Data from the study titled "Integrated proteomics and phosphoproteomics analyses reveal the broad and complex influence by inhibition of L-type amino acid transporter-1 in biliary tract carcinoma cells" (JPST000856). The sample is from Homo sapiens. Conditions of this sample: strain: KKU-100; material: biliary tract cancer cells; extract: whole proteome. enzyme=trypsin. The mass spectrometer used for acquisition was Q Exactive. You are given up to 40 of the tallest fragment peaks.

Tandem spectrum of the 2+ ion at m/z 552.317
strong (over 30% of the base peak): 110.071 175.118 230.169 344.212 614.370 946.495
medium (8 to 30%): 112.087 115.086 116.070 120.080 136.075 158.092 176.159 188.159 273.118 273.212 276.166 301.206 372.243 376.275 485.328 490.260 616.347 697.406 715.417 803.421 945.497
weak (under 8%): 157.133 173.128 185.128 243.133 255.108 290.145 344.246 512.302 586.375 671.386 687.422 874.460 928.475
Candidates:
1) [+229.1629]-AALETVDR, probability 99%
Mods: a TMT 6/10/11-plex tag on the N-terminus
Chemical formula: C44[13C]4H83N12[15N]O16
Calculated monoisotopic mass: 1102.6185 Da
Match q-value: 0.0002
Precursor neutral mass: 1102.619 Da
Stretches of unproven order: none
Peak assignments: y(1) 175.118; y(2) 290.145; y(4) 490.260; y(7) 803.421; b(1) 301.206; b(2) 372.243; b(3) 485.328; b(4) 614.370; b(5) 715.417; y(1)-NH3 158.092; y(2)-NH3 273.118; b(5)-H2O 697.406; a(1) 273.212; a(2) 344.246; a(4) 586.375; a(5) 687.422; int(AL-CO) 157.133; int(AL) 185.128; int(LE) 243.133; Imm-R-NH3 112.087; tag ion 230.169